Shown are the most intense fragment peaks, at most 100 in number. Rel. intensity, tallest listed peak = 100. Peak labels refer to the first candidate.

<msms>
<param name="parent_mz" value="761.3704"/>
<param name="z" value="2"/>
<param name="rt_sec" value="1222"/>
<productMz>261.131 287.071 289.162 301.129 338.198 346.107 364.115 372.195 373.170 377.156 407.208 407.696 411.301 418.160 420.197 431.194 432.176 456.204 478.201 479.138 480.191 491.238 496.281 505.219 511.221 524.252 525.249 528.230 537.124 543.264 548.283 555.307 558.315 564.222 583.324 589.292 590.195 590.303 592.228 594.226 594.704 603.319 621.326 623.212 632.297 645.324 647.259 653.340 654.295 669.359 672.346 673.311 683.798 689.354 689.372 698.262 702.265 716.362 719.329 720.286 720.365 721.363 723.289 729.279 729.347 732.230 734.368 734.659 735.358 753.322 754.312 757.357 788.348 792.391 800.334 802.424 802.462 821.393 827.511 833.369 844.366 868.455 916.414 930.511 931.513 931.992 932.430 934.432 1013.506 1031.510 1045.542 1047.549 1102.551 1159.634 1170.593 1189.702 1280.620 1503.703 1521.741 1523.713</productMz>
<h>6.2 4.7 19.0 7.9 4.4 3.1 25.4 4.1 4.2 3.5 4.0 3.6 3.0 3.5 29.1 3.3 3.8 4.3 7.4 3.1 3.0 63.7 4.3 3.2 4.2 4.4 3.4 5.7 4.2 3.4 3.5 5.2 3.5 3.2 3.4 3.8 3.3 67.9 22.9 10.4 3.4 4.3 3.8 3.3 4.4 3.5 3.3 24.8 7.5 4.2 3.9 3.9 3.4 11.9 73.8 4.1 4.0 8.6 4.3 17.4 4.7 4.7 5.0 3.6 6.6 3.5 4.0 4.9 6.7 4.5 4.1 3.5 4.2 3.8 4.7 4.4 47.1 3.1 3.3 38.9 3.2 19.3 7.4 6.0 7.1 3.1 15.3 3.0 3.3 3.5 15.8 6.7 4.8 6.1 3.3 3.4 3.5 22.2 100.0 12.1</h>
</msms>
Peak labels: 1521.74 (p), 689.37 (y(7)), 590.30 (y(6)), 491.24 (y(5)), 802.46 (y(8)), 833.37 (b(7)), 420.20 (y(4)), 364.12 (b(3)), 653.34 (y(12)^2+), 592.23 (b(5)), 289.16 (y(3)), 720.29 (b(6)), 1045.54 (y(10)), 932.43 (b(8)), 931.51 (y(9) isotope), 930.51 (y(9)), 528.23 (b(5)-64), 1102.55 (b(10)), 702.27 (b(6)-18), 672.35 (y(7)-17), 1031.51 (b(9)), 1013.51 (b(9)-18), 346.11 (b(3)-18)
Putative peptide: SEM(ox)LDQLVVAMGGR
Certainty: almost certain
Modifications: oxidation on M3 | Error: -4.2 ppm | Intensity explained: 61% | Backbone bonds with an ion: 10 of 13 | From protein: ATP-dependent zinc metalloprotease FtsH (ftsH, B2UMY1) | Species: Akkermansia muciniphila | Neutral mass: 1520.726 Da | Residues the ladder does not order: S1-E2, G12-R14

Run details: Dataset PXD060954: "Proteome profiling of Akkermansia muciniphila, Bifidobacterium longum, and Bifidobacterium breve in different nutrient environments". The sample analysed here came from Akkermansia muciniphila ATCC BAA-835. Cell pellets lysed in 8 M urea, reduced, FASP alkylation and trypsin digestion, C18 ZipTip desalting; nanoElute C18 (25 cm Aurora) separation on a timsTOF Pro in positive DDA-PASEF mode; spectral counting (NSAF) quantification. The proteins were cleaved with trypsin. What were the spectra measured on? timsTOF Pro.